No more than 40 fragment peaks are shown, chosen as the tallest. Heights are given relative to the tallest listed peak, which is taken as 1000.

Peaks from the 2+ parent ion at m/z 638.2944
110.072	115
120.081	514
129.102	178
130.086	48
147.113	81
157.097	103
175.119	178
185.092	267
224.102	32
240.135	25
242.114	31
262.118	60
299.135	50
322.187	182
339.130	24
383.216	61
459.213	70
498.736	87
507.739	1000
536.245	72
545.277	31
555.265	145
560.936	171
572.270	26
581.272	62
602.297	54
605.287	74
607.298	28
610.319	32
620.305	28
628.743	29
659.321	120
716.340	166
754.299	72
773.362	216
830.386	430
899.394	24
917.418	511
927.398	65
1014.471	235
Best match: GGFPSGGGGGGGQQR
Estimated confidence: 0.99
PTMs: none; Formula: C51H78N20O19; Calculated mass: 1274.5752 Da; Error: -0.8 ppm; Share of listed intensity explained: 74%; Bonds covered: 10 of 14; Neutral mass: 1274.574 Da; Stretches of unproven order: G11-Q14
Matched peaks: 120.08 immonium F, 157.10 int(PS-CO), 175.12 y_1, 185.09 int(PS), 224.10 int(PSG-H2O), 242.11 int(PSG), 262.12 b_3, 299.14 int(PSGG), 459.21 y_11 2+, 498.74 y_12-H2O 2+, 507.74 y_12 2+, 545.28 y_5, 572.27 y_13-H2O 2+, 581.27 y_13 2+, 602.30 y_6, 659.32 y_7, 716.34 y_8, 773.36 y_9, 830.39 y_10, 917.42 y_11, 1014.47 y_12

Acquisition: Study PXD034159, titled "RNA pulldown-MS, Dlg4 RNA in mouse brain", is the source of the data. Origin (species): Mus musculus. Recorded for this sample: material: brain lysate; extract: RNA pulldown eluate (biotin elution). Enzyme: trypsin. The mass spectrometer used for acquisition was Q Exactive HF.